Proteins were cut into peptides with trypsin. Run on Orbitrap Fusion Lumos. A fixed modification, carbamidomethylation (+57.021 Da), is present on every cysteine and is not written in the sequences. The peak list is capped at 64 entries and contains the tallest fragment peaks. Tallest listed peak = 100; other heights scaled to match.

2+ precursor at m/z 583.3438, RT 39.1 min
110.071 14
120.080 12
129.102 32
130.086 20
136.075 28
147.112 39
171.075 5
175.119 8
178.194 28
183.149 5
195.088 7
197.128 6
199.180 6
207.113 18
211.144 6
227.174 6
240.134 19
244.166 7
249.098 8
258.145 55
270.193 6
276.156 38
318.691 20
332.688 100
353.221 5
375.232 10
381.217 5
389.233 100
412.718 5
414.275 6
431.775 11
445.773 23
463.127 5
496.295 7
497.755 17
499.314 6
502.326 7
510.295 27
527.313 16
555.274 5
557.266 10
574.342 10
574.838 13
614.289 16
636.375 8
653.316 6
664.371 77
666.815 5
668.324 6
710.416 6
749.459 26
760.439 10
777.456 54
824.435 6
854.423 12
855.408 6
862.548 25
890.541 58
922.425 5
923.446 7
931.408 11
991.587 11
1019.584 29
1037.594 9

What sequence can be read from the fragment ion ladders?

Given a precursor m/z of 583.3438 and a charge of 2+, the neutral mass equals 1164.673 Da.

y fragments, read from the C-terminus, starting with one water and one proton (19.018):
y1 147.112: +128.094 = K
y2 276.156: +129.044 = E
y4 502.326: +226.170 = tentatively L/I + L/I
y6 710.416: +208.090 = a mass that would fit A + H
MH+ - last y ion: 455.26 = a gap that this step does not resolve

b series from the N-terminal end, starting value H+ (1.007):
b2 270.193: +269.186 = a mass that would fit L/I + R
b4 527.313: +257.120 = a mass that would fit A + W, or E + K, or E + Q
b5 664.371: +137.058 = H
b6 777.456: +113.085 = L/I
b7 890.541: +113.085 = L/I
b8 1019.584: +129.043 = E
Interval from the last b ion to the full peptide (MH+ less H2O): 128.09 = K

Given the precursor mass, the b ion at 270.193 and the y ion at 710.416 break bonds that are 186.08 apart: W
Given the precursor mass, the b ion at 527.313 and the y ion at 710.416 break bonds that are 71.04 apart: A

Partial sequence: [269.186]WAHLLEK. L = Leu or Ile.

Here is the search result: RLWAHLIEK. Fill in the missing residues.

- RL: calculated 269.185, observed 269.186
The whole peptide comes to 1164.677 Da, against 1164.673 measured.

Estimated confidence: very high
Annotation: 332.688 -> b5++, 664.371 -> b5, 890.541 -> b7, 258.145 -> y2-H2O, 777.456 -> b6, 147.112 -> y1, 276.156 -> y2, 129.102 -> y1-H2O, 1019.584 -> b8, 510.295 -> b8++, 749.459 -> a6, 862.548 -> a7, 445.773 -> b7++, 130.086 -> y1-NH3, 527.313 -> b4, 110.071 -> imm H, 574.838 -> p-NH3++, 991.587 -> y8-H2O, 574.342 -> p-H2O++, 636.375 -> a5, 502.326 -> y4, 496.295 -> y8-H2O++, 199.180 -> LI-CO internal, 499.314 -> a4, 227.174 -> LI internal, 710.416 -> y6, 270.193 -> b2